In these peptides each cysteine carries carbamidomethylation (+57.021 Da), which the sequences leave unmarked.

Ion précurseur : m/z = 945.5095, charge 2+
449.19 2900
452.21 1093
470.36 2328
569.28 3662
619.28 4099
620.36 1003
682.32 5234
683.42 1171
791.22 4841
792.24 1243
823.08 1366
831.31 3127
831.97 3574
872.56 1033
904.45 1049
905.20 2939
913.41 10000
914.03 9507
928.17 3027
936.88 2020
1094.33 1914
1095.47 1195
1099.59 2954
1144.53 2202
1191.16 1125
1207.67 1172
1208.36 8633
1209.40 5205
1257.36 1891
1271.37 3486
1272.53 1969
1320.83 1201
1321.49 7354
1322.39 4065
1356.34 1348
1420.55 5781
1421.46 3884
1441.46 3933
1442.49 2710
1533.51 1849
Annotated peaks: y4 (449.19) | y6 (619.28) | y8 (791.22) | y11 (1094.33) | y12 (1208.36) | y13 (1321.49) | y14 (1420.55) | y15 (1533.51) | y16²⁺ (831.31) | b4 (470.36) | b5 (569.28) | b6 (682.32) | b10 (1099.59) | b12 (1271.37) | b14 (1441.46) | b17²⁺ (872.56) | b4-H2O (452.21) | y6+i (620.36) | b6+i (683.42) | y8+i (792.24) | y11+i (1095.47) | y12+i (1209.40) | b12+i (1272.53) | y13+i (1322.39) | y14+i (1421.46) | b14+i (1442.49)
Likeliest peptide: IDKIVINM(+15.99)GVGDAVSNTK, probability 99%
PTMs: oxidation on M8; Calculated monoisotopic mass: 1888.9928 Da; Mass error: +6.2 ppm; Matched intensity: 67%; Bonds covered: 10 of 17; Neutral mass: 1889.004 Da; Residues whose order the peaks leave open: I1-D2, M8-V10, G11-D12, A13-V14, S15-T17

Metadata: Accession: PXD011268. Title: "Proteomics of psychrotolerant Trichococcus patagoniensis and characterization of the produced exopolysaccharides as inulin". The origin of the sample is Trichococcus patagoniensis. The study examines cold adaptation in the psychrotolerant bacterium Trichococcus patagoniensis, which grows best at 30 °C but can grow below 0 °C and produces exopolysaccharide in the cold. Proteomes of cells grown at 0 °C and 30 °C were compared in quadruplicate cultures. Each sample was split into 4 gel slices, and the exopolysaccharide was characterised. Conditions of this sample: strain: DSM 18806T; material: cells; treatment: growth at 30 °C; extract: French press lysate, in-gel tryptic digest; fraction: gel slice d. The sample was digested using trypsin. The mass spectrometer used was LTQ Orbitrap, with CID as the fragmentation method. Fragments were measured at unit resolution, so match them within 0.5 m/z.